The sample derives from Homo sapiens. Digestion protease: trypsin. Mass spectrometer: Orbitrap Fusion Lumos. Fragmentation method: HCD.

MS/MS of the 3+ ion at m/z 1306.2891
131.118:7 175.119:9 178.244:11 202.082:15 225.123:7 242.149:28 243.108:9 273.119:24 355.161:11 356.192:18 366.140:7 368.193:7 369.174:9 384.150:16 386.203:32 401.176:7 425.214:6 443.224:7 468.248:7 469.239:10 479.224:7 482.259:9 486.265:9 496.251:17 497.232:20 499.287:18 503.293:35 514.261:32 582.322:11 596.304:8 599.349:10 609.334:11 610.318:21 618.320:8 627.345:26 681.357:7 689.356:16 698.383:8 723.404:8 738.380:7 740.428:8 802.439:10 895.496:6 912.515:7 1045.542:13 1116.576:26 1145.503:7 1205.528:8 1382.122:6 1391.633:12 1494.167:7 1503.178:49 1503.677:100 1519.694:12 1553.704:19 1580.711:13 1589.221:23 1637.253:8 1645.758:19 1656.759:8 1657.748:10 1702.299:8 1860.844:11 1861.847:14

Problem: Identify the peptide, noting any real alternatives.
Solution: LQNSAIIATPEQLQAAYEDGFHQC[+57.0215]DAGWLADQTVR
Match probability: 99%

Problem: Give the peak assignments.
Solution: y1 at 175.119; internal NS at 202.082; b2-NH3 at 225.123; b2 at 242.149; internal QN at 243.108; internal NSA at 273.119; internal PEQ at 355.161; b3 at 356.192; internal NSAI at 386.203; internal QNSA at 401.176; b4-H2O at 425.214; b4 at 443.224; internal PEQL at 468.248; y4-NH3 at 486.265; b5-H2O at 496.251; b5-NH3 at 497.232; y4 at 503.293; b5 at 514.261; internal PEQLQ at 596.304; a6 at 599.349; b6-H2O at 609.334; b6-NH3 at 610.318; y5 at 618.320; b6 at 627.345; y6 at 689.356; b7-NH3 at 723.404; b7 at 740.428; y7 at 802.439; b9 at 912.515; y9 at 1045.542; y10 at 1116.576; y21++ at 1205.528; y12 at 1391.633; y26-H2O++ at 1494.167; y26++ at 1503.178; y26++ M+1 at 1503.677; y13 at 1519.694; y27++ at 1553.704; y28-NH3++ at 1580.711; y28++ at 1589.221; y29-NH3++ at 1637.253; y29++ at 1645.758; y14 at 1656.759; y14 M+1 at 1657.748; y30++ at 1702.299; y16 at 1860.844; y16 M+1 at 1861.847

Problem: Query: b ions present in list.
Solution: b2, b3, b4, b5, b6, b7 and b9.

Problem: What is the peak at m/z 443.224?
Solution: You are looking at b4 at m/z 443.224, which corresponds to the first 4 residues (LQNS), charge 1+.